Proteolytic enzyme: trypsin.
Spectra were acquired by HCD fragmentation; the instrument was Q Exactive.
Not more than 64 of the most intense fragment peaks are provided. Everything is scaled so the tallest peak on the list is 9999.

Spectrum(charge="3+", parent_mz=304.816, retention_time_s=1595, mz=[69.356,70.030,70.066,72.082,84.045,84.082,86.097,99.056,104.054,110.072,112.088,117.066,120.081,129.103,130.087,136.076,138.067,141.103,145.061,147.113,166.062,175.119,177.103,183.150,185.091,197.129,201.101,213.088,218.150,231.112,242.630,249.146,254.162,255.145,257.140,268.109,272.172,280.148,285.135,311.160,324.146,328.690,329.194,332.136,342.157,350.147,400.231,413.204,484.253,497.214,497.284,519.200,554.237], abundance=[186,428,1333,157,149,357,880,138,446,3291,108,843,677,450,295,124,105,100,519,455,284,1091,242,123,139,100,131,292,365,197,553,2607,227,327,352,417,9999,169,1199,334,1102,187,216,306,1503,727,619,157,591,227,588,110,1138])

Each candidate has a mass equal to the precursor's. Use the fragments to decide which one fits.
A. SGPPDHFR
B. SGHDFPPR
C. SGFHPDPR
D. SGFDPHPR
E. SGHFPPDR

Option C.

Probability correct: 99%
Peak assignments: {"imm P": 70.07, "imm H": 110.07, "imm R-NH3": 112.09, "a2": 117.07, "imm F": 120.08, "b2": 145.06, "y1": 175.12, "int PD-CO": 185.09, "int PD": 213.09, "y4++": 242.63, "y2-H2O": 254.16, "y2-NH3": 255.15, "int FH-CO": 257.14, "y2": 272.17, "int FH": 285.14, "y5++": 311.16, "int GFH": 342.16, "int HPD": 350.15, "y7++": 413.20, "y4": 484.25, "int FHPD": 497.21}